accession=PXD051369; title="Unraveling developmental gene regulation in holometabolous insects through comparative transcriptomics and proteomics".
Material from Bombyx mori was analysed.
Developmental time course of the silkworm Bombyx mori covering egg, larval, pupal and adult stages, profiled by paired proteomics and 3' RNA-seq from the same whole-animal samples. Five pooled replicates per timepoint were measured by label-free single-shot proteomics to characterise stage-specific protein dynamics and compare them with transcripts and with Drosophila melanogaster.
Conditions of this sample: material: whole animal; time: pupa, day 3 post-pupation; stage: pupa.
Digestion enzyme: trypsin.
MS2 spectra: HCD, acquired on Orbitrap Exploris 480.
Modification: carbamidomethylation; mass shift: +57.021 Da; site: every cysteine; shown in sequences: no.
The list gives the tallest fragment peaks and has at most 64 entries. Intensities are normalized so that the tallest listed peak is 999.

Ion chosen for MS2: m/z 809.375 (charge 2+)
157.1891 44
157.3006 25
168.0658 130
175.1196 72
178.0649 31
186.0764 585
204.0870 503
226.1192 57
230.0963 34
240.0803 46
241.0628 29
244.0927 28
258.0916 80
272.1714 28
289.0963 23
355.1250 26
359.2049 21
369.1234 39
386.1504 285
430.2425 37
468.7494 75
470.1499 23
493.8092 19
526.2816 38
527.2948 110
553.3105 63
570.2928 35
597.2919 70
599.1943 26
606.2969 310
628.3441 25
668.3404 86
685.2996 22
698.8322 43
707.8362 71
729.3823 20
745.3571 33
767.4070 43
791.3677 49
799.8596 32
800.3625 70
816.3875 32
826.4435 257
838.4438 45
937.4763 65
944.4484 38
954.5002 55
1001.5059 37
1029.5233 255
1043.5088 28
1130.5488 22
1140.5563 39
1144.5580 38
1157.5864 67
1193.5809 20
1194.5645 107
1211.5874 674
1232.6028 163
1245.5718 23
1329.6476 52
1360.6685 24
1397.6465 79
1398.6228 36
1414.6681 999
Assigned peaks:
y1 +R 175.1196
y4 +SPA 430.2425
y7 +EAD 745.3571
y8 +A 816.3875
y9 +Q 944.4484
y10 +V 1043.5088
y11 +T 1144.5580
y14 +GGA 1329.6476
b2 +CQ 289.0963
precursor-H2O(2+) 800.3625
Proposed peptide: CQGGATVQAEADSPAR
Reliability: 90%
Not ruled out: none
Mods: only the fixed ones
Elemental formula: C63H104N22O26S
Calculated mass: 1616.7213 Da
Intensity explained: 6%
Source protein: Uncharacterized protein (A0A8R2M4T5)
Neutral mass: 1616.735 Da
Residues the ladder does not order: C1-Q2, G3-A5, E10-D12, S13-A15